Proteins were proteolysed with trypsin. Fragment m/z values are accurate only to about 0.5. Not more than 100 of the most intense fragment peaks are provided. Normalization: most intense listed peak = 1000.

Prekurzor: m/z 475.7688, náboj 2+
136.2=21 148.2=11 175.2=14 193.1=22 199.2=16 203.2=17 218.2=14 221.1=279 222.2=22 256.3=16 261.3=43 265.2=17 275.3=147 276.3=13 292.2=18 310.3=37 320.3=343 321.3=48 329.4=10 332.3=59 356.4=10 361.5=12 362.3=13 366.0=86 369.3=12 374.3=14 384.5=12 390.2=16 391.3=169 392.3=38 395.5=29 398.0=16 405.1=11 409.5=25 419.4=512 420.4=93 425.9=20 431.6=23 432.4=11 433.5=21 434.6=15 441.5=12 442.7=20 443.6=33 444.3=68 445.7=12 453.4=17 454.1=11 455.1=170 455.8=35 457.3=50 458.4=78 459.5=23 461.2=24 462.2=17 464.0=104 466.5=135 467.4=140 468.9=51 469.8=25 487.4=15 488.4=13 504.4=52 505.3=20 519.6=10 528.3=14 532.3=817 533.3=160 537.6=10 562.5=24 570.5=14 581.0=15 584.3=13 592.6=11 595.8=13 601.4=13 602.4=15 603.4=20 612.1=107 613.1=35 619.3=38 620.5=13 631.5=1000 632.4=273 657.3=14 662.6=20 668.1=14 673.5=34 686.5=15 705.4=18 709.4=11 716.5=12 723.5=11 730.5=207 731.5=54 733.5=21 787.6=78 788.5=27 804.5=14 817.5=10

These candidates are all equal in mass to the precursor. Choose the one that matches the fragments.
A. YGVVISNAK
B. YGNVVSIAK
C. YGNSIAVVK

A
A count of matched b and y ions gives 13 for A, 10 for B and 7 for C.

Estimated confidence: confident, 99%
Fragment ions:
y6	631.5
y5	532.3
y4	419.4
b3	320.3
b2	221.1
y6 13C	632.4
y7	730.5
a4	391.3
y5 13C	533.3
y4 13C	420.4
y7 2+	366.0
y3	332.3
y7 13C	731.5
b6	619.3
b7	733.5